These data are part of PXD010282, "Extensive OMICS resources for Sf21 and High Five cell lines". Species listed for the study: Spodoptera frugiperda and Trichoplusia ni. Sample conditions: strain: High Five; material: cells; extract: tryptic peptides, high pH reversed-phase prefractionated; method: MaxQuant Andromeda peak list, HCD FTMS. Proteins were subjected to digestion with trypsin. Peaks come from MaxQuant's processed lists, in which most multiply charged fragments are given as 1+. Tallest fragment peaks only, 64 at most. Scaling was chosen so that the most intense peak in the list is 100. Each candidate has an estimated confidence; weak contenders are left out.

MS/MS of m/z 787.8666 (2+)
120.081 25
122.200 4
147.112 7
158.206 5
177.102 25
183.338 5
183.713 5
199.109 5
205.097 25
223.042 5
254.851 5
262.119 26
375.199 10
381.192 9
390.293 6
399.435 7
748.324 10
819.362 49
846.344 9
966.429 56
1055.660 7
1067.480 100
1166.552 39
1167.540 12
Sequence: GFGFVTFANSGDAER, probability 99%
Modifications: none; Precursor mass error: +1.6 ppm; Intensity explained: 80%; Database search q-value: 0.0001; Residues the ladder does not order: G1-F2, N9-D12, A13-R15
Fragment assignments:
120.081 25 imm F
122.200 4 ?
147.112 7 ?
158.206 5 ?
177.102 25 a(2)
183.338 5 ?
183.713 5 ?
199.109 5 ?
205.097 25 b(2)
223.042 5 ?
254.851 5 ?
262.119 26 b(3)
375.199 10 y(3)
381.192 9 ?
390.293 6 ?
399.435 7 ?
748.324 10 y(7)
819.362 49 y(8)
846.344 9 ?
966.429 56 y(9)
1055.660 7 ?
1067.480 100 y(10)
1166.552 39 y(11)
1167.540 12 ?